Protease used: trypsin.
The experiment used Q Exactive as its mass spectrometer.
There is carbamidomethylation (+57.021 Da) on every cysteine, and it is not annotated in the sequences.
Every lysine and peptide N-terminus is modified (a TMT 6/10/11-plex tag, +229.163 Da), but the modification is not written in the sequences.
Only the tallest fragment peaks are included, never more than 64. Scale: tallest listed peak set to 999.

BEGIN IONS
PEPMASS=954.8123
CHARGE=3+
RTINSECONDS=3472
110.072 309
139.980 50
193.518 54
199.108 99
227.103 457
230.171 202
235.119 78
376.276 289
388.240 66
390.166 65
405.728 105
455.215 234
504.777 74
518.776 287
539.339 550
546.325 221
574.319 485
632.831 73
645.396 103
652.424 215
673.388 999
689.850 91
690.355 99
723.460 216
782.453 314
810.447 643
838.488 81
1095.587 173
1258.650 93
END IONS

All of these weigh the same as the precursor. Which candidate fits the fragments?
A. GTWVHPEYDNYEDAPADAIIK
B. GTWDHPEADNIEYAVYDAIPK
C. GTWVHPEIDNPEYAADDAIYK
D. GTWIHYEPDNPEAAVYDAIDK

(C)

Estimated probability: 0.99
Explained peaks: {"imm H": 110.072, "internal-PE-CO": 199.108, "internal-PE": 227.103, "cleaved tag": 230.171, "internal-HP": 235.119, "y1": 376.276, "b2": 388.240, "internal-PEY": 390.166, "b5(2+)": 405.728, "internal-PEID": 455.215, "b7(2+)": 518.776, "y2": 539.339, "a3": 546.325, "b3": 574.319, "b9(2+)": 632.831, "a4": 645.396, "y3": 652.424, "b4": 673.388, "b10(2+)": 689.850, "b10(2+)+i": 690.355, "y4": 723.460, "a5": 782.453, "b5": 810.447, "y5": 838.488, "y8": 1095.587, "y9": 1258.650}